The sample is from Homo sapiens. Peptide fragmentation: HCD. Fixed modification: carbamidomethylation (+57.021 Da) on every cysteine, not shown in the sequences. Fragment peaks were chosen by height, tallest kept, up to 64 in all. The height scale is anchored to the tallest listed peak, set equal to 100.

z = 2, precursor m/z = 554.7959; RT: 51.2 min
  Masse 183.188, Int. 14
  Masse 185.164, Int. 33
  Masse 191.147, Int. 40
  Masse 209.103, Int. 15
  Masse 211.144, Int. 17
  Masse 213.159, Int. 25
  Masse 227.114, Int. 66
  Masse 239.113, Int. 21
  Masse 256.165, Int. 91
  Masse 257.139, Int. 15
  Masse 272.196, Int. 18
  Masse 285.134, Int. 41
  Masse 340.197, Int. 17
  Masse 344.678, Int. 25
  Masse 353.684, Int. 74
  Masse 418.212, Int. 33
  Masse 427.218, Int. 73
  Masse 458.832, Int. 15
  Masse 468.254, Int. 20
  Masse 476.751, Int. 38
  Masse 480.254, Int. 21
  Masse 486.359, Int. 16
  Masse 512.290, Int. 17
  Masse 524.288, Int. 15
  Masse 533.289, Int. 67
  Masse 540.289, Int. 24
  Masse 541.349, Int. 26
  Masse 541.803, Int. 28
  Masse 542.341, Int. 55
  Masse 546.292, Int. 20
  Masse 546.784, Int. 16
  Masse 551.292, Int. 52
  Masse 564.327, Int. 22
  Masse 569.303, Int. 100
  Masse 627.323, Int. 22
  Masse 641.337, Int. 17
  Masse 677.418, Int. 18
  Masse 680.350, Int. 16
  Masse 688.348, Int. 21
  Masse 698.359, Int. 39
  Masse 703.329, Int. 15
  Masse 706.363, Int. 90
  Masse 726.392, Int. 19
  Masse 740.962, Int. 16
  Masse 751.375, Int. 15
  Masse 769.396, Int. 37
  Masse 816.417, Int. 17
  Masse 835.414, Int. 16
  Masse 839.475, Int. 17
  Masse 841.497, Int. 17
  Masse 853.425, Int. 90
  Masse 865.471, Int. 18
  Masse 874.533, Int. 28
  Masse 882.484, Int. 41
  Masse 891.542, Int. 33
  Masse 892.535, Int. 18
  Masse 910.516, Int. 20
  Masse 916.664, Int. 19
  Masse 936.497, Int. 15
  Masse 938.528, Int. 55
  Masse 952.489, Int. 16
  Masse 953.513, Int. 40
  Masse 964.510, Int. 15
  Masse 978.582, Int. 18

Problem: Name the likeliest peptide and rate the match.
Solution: (+43.01)-LVFHTQLAH
Confidence in the match: 0.99

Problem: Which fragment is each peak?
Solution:
y2: 227.114
y3: 340.197
y4: 468.254
y5: 569.303
y6: 706.363
y6++: 353.684
y7: 853.425
y7++: 427.218
y8: 952.489
y8++: 476.751
b2: 256.165
b4: 540.289
b5: 641.337
b6: 769.396
b7: 882.484
b8: 953.513
y2-H2O: 209.103
y5-H2O: 551.292
y6-H2O: 688.348
y6-H2O++: 344.678
y7-H2O: 835.414
y7-H2O++: 418.212
b6-H2O: 751.375
b8-NH3: 936.497
internal-HT: 239.113
internal-FH-CO: 257.139
internal-FH: 285.134
internal-HTQL: 480.254